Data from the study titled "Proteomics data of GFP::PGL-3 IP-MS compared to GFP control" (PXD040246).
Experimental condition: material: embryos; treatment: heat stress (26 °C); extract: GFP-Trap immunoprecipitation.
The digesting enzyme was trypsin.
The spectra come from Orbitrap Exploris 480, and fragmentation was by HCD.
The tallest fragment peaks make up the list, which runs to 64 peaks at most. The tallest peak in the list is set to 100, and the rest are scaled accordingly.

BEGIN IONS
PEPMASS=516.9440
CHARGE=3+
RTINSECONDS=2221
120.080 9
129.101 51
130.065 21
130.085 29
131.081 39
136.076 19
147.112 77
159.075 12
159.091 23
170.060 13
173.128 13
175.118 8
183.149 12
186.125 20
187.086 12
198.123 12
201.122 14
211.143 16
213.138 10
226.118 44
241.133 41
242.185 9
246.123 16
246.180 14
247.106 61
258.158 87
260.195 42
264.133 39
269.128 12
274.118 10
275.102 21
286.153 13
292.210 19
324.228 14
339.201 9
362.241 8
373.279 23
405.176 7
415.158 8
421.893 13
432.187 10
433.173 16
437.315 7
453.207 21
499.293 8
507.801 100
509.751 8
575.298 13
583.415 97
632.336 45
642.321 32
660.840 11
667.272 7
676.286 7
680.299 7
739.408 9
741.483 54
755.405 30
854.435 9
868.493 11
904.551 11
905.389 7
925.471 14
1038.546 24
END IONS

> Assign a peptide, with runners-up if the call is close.
WVPQLADHNEIVK (prob. 99%)

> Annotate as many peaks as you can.
y(1)-H2O	129.101
y(1)-NH3	130.085
y(1)	147.112
immonium W	159.091
y(2)	246.180
a(2)	258.158
b(2)	286.153
int PQL	339.201
y(11)^3	421.893
y(10)-NH3^2	575.298
y(11)^2	632.336
y(6)	739.408
y(7)	854.435
y(8)	925.471
y(9)	1038.546